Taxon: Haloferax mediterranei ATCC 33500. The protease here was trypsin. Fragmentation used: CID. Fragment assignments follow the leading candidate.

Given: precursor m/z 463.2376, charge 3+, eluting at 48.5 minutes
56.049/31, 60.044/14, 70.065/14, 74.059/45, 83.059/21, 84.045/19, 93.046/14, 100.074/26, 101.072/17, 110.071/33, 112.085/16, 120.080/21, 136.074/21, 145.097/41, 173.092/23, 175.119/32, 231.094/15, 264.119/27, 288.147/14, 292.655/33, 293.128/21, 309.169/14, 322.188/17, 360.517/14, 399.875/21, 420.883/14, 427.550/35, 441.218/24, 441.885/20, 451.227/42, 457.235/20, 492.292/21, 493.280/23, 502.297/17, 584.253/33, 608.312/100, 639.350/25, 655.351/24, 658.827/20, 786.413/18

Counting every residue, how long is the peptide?
It contains 12 residues.

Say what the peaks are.
y1 +R: 175.119
y4 +VLD: 502.297
y5 +H: 639.350
y6 +F: 786.413
y10++: 608.312
y11++ +T: 658.827
b2 +AT: 173.092
a2: 145.097
parent-H2O+++: 457.235
imm. T: 74.059
imm. E-H2O: 84.045
imm. Q: 101.072
imm. H: 110.071
imm. R-NH3: 112.085
imm. F: 120.080

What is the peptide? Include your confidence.
ATTEQAFHVLDR
Conf.: 99%

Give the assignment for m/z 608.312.
mz=608.312; ion=y10++; description=the last 10 residues (TEQAFHVLDR), charge 2+

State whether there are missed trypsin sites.
The peptide contains none.

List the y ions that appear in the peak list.
y1, y4, y5, y6, y10 and y11.

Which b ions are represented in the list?
b2.